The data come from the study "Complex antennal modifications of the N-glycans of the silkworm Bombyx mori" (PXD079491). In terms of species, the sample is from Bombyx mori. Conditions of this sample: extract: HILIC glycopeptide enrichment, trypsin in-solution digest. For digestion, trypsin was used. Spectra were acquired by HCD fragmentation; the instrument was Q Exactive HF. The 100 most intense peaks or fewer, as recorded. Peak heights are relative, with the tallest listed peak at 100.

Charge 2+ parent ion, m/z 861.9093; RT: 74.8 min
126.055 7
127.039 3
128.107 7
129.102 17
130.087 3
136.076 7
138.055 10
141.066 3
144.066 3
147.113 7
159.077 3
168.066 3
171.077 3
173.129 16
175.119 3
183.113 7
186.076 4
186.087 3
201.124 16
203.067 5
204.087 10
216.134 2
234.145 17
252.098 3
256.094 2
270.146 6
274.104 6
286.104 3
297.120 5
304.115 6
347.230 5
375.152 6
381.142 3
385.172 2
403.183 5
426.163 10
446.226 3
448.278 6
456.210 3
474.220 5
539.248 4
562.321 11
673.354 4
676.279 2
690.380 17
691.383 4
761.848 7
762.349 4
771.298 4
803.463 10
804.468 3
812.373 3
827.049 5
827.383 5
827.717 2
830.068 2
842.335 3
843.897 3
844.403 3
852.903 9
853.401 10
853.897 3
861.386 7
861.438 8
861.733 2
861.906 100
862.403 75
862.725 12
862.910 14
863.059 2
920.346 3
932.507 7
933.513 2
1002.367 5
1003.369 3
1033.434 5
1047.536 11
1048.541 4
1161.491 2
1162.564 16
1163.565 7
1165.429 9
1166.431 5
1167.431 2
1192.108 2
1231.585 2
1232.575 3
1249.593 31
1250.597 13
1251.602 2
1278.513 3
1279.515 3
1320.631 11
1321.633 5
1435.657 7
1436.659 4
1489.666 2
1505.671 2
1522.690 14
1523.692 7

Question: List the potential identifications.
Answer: VTSDASDDEIQNTISK
Assignment confidence: 99%

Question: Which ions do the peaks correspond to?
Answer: 129.102 -> y1-H2O, 130.087 -> y1-NH3, 141.066 -> int(AS-H2O), 147.113 -> y1, 159.077 -> int(AS), 173.129 -> a2, 183.113 -> b2-H2O, 201.124 -> b2, 203.067 -> int(SD), 216.134 -> y2-H2O, 234.145 -> y2, 256.094 -> int(SDA-H2O), 270.146 -> b3-H2O, 274.104 -> int(SDA), 286.104 -> int(TSD-H2O), 304.115 -> int(TSD), 347.230 -> y3, 375.152 -> int(TSDA), 385.172 -> b4-H2O, 403.183 -> b4, 446.226 -> a5, 448.278 -> y4, 456.210 -> b5-H2O, 474.220 -> b5, 562.321 -> y5, 673.354 -> y6-NH3, 676.279 -> b7, 690.380 -> y6, 691.383 -> y6 isotope, 761.848 -> y14^2, 762.349 -> y14^2 isotope, 803.463 -> y7, 804.468 -> y7 isotope, 812.373 -> y15^2, 852.903 -> parent-H2O^2, 853.401 -> parent-H2O^2 isotope, 853.897 -> parent-H2O^2 2nd isotope, 861.906 -> parent^2, 862.403 -> parent^2 isotope, 862.910 -> parent^2 2nd isotope, 920.346 -> b9, 932.507 -> y8, 933.513 -> y8 isotope, 1033.434 -> b10, 1047.536 -> y9, 1048.541 -> y9 isotope, 1161.491 -> b11, 1162.564 -> y10, 1163.565 -> y10 isotope, 1231.585 -> y11-H2O, 1232.575 -> y11-NH3, 1249.593 -> y11, 1250.597 -> y11 isotope, 1251.602 -> y11 2nd isotope, 1320.631 -> y12, 1321.633 -> y12 isotope, 1435.657 -> y13, 1436.659 -> y13 isotope, 1489.666 -> b14, 1505.671 -> y14-NH3, 1522.690 -> y14, 1523.692 -> y14 isotope

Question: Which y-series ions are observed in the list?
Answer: y1, y2, y3, y4, y5, y6, y7, y8, y9, y10, y11, y12, y13, y14 and y15.

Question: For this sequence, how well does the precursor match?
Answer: The m/z calculates to 861.9051, so the error is +4.9 ppm.